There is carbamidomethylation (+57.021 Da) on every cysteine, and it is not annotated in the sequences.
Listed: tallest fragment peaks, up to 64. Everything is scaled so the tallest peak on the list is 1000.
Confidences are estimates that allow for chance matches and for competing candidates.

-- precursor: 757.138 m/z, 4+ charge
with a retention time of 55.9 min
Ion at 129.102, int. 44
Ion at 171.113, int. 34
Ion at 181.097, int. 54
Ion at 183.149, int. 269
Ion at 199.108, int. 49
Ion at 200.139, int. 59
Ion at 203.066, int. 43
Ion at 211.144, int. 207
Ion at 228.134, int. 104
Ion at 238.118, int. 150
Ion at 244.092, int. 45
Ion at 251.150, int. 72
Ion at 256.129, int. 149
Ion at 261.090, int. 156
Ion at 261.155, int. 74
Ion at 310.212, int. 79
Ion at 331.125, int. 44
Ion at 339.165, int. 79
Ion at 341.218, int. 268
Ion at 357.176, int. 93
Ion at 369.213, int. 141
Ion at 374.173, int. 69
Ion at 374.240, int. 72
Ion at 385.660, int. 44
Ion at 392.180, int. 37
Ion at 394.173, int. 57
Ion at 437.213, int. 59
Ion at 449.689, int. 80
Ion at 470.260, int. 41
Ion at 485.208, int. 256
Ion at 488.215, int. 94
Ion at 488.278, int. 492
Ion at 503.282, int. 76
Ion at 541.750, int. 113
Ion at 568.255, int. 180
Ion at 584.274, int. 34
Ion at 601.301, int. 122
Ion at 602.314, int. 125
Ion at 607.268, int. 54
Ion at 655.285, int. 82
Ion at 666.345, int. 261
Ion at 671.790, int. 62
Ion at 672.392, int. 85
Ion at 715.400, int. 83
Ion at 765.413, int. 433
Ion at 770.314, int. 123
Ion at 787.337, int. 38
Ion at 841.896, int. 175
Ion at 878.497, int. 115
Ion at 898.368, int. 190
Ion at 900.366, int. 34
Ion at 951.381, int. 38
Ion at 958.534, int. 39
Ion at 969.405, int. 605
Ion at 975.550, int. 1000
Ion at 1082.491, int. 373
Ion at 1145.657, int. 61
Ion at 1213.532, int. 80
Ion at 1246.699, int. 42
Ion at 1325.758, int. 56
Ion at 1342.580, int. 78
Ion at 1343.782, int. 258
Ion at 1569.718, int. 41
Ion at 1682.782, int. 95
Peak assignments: 261.16 = y2 +NK | 374.24 = y3 +L | 503.28 = y4 +E | 666.35 = y5 +Y | 765.41 = y6 +V | 878.50 = y7 +I | 975.55 = y8 +P | 488.28 = y8^2 | 1145.66 = y10 +GI | 1246.70 = y11 +T | 251.15 = b2 +HL | 437.21 = b4 +EG | 568.26 = b5 +M | 655.29 = b6 +S | 770.31 = b7 +D | 385.66 = b7^2 | 898.37 = b8 +Q | 449.69 = b8^2 | 969.41 = b9 +A | 485.21 = b9^2 | 1082.49 = b10 +I | 541.75 = b10^2 | 1213.53 = b11 +M | 607.27 = b11^2 | 1342.58 = b12 +E | 671.79 = b12^2 | 1682.78 = b15 +LNL | 841.90 = b15^2 | 129.10 = y1-H2O | 171.11 = internal-GI | 181.10 = internal-PT-H2O | 183.15 = internal-LP-CO | 199.11 = internal-PT | 200.14 = internal-LN-CO | 203.07 = internal-SD | 211.14 = internal-LP | 228.13 = internal-LN | 238.12 = internal-PTG-H2O | 244.09 = internal-DQ | 256.13 = internal-PTG | 261.09 = internal-ME | 310.21 = internal-PIV | 331.13 = internal-SDQ | 339.17 = internal-ELN-H2O | 341.22 = internal-LNL | 357.18 = internal-ELN | 369.21 = internal-LPTG | 374.17 = internal-IME | 392.18 = internal-VYE | 470.26 = internal-ELNL | 488.22 = internal-MELN | 602.31 = internal-PIVYE | 715.40 = internal-PIVYEL
Top candidate: HLEGMSDQAIMELNLPTGIPIVYELNK (prob. 0.99)
Modified residues: none; Chemical formula: C134H217N33O42S2; Organism: Homo sapiens; Measured neutral mass: 3024.523 Da; Residues the ladder does not order: H1-L2, E3-G4, L13-L15, G18-I19, N26-K27

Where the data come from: Taxonomy: Homo sapiens. The digesting enzyme was trypsin. The technique used to fragment the peptides was HCD.